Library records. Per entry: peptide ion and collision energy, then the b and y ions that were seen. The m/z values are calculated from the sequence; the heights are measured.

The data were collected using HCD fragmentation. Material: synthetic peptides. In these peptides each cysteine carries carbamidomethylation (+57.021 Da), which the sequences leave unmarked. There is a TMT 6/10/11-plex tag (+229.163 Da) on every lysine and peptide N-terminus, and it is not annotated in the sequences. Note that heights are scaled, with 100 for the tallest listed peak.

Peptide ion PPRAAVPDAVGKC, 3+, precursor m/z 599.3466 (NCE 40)
179.048	12	y1
290.692	11	b3++
326.211	5	b4++
327.223	2	b1
361.729	20	b5++
411.263	12	b6++
459.790	6	b7++
488.260	3	y7++
517.303	100	b8++
536.306	9	y2
552.822	20	b9++
593.328	60	y3
602.356	6	b10++
630.867	4	b11++
692.396	20	y4
722.451	7	b5
735.408	4	y12++
763.433	41	y5
878.460	13	y6
975.513	22	y7
1033.599	15	b8
1104.636	6	b9

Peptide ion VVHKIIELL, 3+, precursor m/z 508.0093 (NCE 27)
132.102	9	y1
245.186	19	y2
283.187	4	b3++
374.229	2	y3
428.307	4	b2
461.816	28	b4++
518.358	36	b5++
574.900	43	b6++
639.421	100	b7++
695.963	23	b8++

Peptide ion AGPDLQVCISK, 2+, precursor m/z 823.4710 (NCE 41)
301.207	37	b1
358.229	26	b2
376.276	24	y1
455.282	2	b3
463.308	32	y2
570.308	100	b4
576.392	13	y3
683.393	19	b5
736.422	22	y4
811.451	34	b6
835.491	12	y5
910.520	9	b7
963.549	5	y6
1070.550	6	b8
1076.634	5	y7
1183.634	1	b9
1288.713	2	y9
1345.735	2	y10